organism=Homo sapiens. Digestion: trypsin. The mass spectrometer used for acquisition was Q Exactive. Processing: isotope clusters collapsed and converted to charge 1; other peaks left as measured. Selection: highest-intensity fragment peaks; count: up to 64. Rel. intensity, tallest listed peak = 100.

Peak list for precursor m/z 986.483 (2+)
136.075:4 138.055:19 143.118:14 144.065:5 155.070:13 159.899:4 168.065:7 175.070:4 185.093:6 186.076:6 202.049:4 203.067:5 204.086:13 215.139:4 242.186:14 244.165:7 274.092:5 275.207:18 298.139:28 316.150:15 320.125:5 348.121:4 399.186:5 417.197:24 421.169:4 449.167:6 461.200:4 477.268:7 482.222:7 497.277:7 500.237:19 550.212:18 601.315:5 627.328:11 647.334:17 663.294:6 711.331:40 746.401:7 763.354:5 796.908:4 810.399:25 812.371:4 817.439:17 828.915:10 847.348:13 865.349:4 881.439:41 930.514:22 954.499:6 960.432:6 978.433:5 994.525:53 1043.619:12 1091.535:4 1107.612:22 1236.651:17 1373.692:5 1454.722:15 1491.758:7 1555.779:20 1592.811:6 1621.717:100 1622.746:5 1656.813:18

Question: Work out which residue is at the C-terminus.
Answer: Lysine, K.

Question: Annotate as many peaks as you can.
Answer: 175.07 [a2], 203.07 [b2], 215.14 [int. IT], 275.21 [y2], 298.14 [b3-H2O], 316.15 [b3], 320.13 [int. TW[+31.9898]], 348.12 [int. W[+31.9898]E], 399.19 [b4-H2O], 417.20 [b4], 421.17 [int. TTW[+31.9898]], 449.17 [int. TW[+31.9898]E], 461.20 [int. W[+31.9898]EI], 477.27 [y4], 500.24 [b5-H2O], 550.21 [int. TTW[+31.9898]E], 647.33 [y6-CH4SO], 711.33 [y6], 746.40 [y7-CH4SO], 796.91 [y14-CH4SO²⁺], 810.40 [y7], 817.44 [y8-CH4SO], 828.92 [y14²⁺], 847.35 [b7-H2O], 865.35 [b7], 881.44 [y8], 960.43 [b8-H2O], 978.43 [b8], 994.53 [y9], 1091.54 [b9], 1107.61 [y10], 1236.65 [y11], 1454.72 [y12], 1555.78 [y13], 1592.81 [y14-CH4SO], 1656.81 [y14]

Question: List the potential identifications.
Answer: DSITTW[+31.9898]EILAVSM[+15.9949]SDKK
P(correct): 90%
Alternatives: -

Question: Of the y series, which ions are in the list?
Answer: y2, y4, y6, y7, y8, y9, y10, y11, y12, y13 and y14.

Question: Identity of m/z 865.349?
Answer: Peak at m/z 865.349, assigned b7: the first 7 residues (DSITTWE), charge 1+.

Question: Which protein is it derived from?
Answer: Complement C3 (C3, P01024), residues 797 to 813.

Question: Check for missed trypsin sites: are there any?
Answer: Cleavage did not occur after K16; the total is 1.